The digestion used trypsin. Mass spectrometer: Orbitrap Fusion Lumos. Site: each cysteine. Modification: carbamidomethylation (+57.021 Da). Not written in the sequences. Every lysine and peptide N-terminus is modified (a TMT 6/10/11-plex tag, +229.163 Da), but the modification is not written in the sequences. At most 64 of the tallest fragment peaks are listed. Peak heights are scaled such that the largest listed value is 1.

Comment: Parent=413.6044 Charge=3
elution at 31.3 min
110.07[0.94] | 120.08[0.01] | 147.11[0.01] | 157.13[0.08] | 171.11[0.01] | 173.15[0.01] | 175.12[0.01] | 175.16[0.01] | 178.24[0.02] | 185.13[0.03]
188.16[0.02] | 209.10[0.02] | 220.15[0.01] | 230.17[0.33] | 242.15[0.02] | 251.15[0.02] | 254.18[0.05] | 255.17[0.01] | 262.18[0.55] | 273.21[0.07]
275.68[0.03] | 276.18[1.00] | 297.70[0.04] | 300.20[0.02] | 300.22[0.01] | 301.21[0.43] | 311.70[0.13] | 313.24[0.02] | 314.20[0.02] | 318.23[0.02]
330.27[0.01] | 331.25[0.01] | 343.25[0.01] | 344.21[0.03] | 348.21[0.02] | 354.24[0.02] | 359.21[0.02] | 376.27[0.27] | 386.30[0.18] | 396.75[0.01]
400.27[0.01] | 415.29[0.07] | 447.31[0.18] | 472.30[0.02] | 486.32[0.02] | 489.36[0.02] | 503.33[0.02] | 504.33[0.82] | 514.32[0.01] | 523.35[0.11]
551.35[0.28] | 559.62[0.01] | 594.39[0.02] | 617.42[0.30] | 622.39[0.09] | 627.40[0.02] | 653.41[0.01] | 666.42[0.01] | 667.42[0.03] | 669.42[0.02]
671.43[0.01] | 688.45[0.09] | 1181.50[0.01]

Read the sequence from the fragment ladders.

Precursor m/z = 413.6044, charge = 3+, neutral mass = 1237.791 Da.

y series, C-terminal end first, starting from the mass of water plus a proton (19.018):
y1 376.27: +357.25 = K(+229.16)
y2 447.31: +71.04 = A
y3 504.33: +57.02 = G
y4 617.42: +113.09 = L/I
y5 688.45: +71.03 = A
Going from the last y ion to the whole peptide (MH+): 550.35 = an open gap

The b ions, taken from the N-terminus, build up from a proton (1.007):
b1 301.21: +300.20 = A with the terminal +229.16
b3 551.35: +250.14 = tentatively H + L/I, order unknown
b4 622.39: +71.04 = A

So far the sequence reads A(250.14 Da)ALGAK, with masses in place of the unread parts. Mass does not tell L from I, so L stands for either.

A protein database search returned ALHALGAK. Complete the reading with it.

The gap of 250.14 is LH, calculated 250.143.
The whole peptide comes to 1237.791 Da, against 1237.791 measured.

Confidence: very strong
Marked peaks: 110.07 -> imm(H) | 157.13 -> int AL-CO | 171.11 -> int LG | 185.13 -> int AL | 209.10 -> int HA | 230.17 -> tag ion | 242.15 -> int ALG | 251.15 -> int LH | 273.21 -> a(1) | 276.18 -> b(3)²⁺ | 301.21 -> b(1) | 311.70 -> b(4)²⁺ | 376.27 -> y(1) | 386.30 -> a(2) | 396.75 -> b(6)²⁺ | 447.31 -> y(2) | 486.32 -> y(3)-H2O | 504.33 -> y(3) | 523.35 -> a(3) | 551.35 -> b(3) | 594.39 -> a(4) | 617.42 -> y(4) | 622.39 -> b(4) | 671.43 -> y(5)-NH3 | 688.45 -> y(5)